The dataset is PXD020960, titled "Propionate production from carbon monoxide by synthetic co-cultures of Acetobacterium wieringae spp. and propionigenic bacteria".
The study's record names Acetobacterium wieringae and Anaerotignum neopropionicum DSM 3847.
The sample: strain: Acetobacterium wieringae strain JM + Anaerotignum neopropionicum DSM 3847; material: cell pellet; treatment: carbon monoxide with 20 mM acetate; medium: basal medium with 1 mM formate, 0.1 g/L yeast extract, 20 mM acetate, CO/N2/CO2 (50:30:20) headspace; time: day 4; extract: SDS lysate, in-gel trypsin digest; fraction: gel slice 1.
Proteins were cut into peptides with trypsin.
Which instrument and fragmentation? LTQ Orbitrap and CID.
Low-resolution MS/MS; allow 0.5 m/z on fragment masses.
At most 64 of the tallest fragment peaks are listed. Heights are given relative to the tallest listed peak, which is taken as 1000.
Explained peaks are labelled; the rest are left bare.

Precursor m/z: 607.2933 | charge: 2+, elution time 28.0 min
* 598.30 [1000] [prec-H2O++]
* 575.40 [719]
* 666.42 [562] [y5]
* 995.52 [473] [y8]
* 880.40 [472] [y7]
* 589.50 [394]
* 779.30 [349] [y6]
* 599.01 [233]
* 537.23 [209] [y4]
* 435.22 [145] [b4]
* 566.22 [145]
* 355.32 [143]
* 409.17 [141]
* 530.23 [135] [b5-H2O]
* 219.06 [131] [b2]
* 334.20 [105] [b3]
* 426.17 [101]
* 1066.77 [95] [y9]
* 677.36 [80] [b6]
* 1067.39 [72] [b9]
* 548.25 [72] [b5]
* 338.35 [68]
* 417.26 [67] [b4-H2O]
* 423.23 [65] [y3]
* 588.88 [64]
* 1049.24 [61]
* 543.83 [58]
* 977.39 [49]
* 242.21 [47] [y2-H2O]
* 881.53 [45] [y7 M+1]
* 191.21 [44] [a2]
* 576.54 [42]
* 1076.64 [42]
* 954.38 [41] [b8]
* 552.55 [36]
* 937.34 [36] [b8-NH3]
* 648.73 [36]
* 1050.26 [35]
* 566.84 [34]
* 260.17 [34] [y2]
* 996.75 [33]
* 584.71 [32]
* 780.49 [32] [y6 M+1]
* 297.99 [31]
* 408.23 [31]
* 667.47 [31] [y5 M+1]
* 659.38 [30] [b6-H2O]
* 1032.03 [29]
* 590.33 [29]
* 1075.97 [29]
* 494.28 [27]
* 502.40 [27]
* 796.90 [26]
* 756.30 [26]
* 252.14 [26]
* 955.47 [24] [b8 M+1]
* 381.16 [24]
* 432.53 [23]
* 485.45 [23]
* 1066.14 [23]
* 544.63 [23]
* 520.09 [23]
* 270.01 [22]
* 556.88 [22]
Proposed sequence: M[Oxidation]ADTIENYLK, very strong, 99%
Mods: oxidation on M1
Formula: C52H84N12O19S
Calculated monoisotopic mass: 1212.5696 Da
Cleavages seen: 9 of 9
Protein's organism: Acetobacterium wieringae
Observed mass: 1212.572 Da